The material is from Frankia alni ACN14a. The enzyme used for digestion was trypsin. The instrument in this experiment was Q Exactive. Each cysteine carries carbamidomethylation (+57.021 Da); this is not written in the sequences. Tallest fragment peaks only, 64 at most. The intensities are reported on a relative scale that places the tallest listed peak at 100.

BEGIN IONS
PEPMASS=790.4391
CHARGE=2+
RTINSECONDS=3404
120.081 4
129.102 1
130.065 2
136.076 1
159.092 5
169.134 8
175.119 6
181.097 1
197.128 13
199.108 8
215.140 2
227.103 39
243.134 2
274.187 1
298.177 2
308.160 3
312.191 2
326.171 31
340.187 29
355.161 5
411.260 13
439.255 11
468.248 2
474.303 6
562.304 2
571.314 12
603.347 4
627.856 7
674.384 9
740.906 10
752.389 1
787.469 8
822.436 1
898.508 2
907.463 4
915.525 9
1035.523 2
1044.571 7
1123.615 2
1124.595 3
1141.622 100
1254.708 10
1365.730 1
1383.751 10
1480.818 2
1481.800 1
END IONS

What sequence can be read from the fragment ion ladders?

Converting the precursor at m/z 790.4391 (2+) to neutral mass gives 1578.864 Da.

y ladder, read from the C-terminal end, beginning with water plus a proton (19.018):
y1 175.119: +156.101 = R
y2 274.187: +99.068 = V
y4 474.303: +200.116 = maybe L/I + S, or T + V; order not shown
y5 603.347: +129.044 = E
y6 674.384: +71.037 = A
y7 787.469: +113.085 = L/I
y8 915.525: +128.056 = Q
y9 1044.571: +129.046 = E
y10 1141.622: +97.051 = P
y11 1254.708: +113.086 = L/I
y12 1383.751: +129.043 = E
Step from the final y ion to the whole peptide (MH+): 196.12 = maybe P + V; order not shown

b ladder as read from the N-terminus, with a proton (1.007) as the base:
b2 197.128: +196.121 = maybe P + V; order not shown
b3 326.171: +129.043 = E
b4 439.255: +113.084 = L/I

Result: {196.121}ELPEQLAE{200.116}VR, incomplete where a mass is shown. L = Leu or Ile.

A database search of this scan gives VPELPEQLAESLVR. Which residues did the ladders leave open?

Gap 196.121 -> VP (196.121)
Gap 200.116 -> SL (200.116)
The whole peptide comes to 1578.862 Da, against 1578.864 measured.

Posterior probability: 0.99
Fragment ions:
169.13 → a2
175.12 → y1
197.13 → b2
199.11 → int(PE-CO)
215.14 → int(EL-CO)
227.10 → int(PE)
243.13 → int(EL)
274.19 → y2
298.18 → a3
308.16 → b3-H2O
326.17 → b3
340.19 → int(PEL)
355.16 → int(PEQ)
411.26 → a4
439.26 → b4
468.25 → int(LPEQ)
474.30 → y4
562.30 → y10-H2O++
571.31 → y10++
603.35 → y5
627.86 → y11++
674.38 → y6
740.91 → y13++
787.47 → y7
898.51 → y8-NH3
915.53 → y8
1044.57 → y9
1123.62 → y10-H2O
1124.60 → y10-NH3
1141.62 → y10
1254.71 → y11
1365.73 → y12-H2O
1383.75 → y12